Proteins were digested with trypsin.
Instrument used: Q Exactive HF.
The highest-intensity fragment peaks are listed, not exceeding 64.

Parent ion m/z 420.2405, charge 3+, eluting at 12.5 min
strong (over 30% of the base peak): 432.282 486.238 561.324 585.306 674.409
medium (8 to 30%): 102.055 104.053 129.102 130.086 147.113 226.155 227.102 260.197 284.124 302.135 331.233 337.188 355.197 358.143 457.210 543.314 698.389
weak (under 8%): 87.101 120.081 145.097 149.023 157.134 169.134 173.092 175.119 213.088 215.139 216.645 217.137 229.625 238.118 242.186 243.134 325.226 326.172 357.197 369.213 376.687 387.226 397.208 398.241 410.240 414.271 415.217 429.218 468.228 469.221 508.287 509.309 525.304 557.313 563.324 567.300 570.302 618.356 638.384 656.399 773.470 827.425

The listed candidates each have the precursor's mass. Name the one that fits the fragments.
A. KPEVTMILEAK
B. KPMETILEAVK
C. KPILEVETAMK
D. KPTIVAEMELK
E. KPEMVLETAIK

Answer: E
Totals of matched b and y ions: 3 for A, 5 for B, 2 for C, 3 for D and 14 for E.

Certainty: confident
Peak annotations: immonium E (102.055); immonium M (104.053); y(1)-H2O (129.102); y(1)-NH3 (130.086); TA-CO internal (145.097); y(1) (147.113); TA internal (173.092); LE-CO internal (215.139); y(4)^2 (216.645); b(2) (226.155); PE internal (227.102); y(2)-H2O (242.186); LE internal (243.134); y(2) (260.197); ETA-H2O internal (284.124); ETA internal (302.135); y(3) (331.233); b(3)-H2O (337.188); b(3) (355.197); PEM internal (358.143); y(4)-H2O (414.271); LETA internal (415.217); y(4) (432.282); PEMV internal (457.210); b(4)-H2O (468.228); b(4) (486.238); y(5)-H2O (543.314); a(5) (557.313); y(5) (561.324); b(5)-H2O (567.300); b(5) (585.306); y(6)-H2O (656.399); y(6) (674.409); b(6) (698.389); y(7) (773.470); b(7) (827.425)